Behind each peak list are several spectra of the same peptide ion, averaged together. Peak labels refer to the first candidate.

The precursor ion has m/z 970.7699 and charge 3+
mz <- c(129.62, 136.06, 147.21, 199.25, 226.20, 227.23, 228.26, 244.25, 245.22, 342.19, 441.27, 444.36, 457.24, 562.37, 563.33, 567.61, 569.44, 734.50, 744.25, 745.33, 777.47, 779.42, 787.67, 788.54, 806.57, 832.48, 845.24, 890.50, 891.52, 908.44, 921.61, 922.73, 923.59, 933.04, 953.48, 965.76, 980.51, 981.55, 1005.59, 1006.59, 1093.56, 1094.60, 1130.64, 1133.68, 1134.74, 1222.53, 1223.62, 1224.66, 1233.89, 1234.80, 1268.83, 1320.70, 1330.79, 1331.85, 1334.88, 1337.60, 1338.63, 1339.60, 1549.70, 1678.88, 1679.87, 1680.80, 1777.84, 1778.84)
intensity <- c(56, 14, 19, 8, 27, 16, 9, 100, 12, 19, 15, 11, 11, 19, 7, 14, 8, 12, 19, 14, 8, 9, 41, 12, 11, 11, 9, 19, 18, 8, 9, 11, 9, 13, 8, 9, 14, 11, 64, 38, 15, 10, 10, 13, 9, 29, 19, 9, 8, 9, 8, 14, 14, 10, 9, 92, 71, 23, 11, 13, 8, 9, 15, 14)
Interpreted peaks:
- 136.06: Y immonium
- 147.21: y1
- 226.20: y2-H2O
- 244.25: y2
- 444.36: y4
- 567.61: y10(2+)
- 779.42: y7
- 787.67: y14(2+)
- 832.48: y21(3+)
- 845.24: y15(2+)
- 890.50: y8-H2O
- 908.44: y8
- 953.48: b15(2+)
- 980.51: b7
- 1005.59: y9
- 1006.59: y9 M+1
- 1093.56: b8
- 1094.60: b8 M+1
- 1133.68: y10
- 1134.74: y10 M+1
- 1222.53: b9
- 1223.62: b9 M+1
- 1233.89: b20(2+)
- 1268.83: b21-H2O(2+)
- 1337.60: b10
- 1338.63: b10 M+1
- 1549.70: b12
- 1678.88: b13
- 1679.87: b13 M+1
- 1777.84: b14
- 1778.84: b14 M+1
Best candidate: DWDDREYIEDPDEVKPEGYDSIPK (very high)
Molecular formula: C128H184N30O48
Calculated mass: 2909.2879 Da
Share of listed intensity explained: 62%
Cleavages seen: 14 of 23
Order not fixed by the main ion series: D1-D3, D4-Y7, P11-D12, G18-D20, S21-I22

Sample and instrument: Source species: Zea mays. Fragmentation was done with HCD. Fragment masses are of low resolution, good to about 0.5 m/z.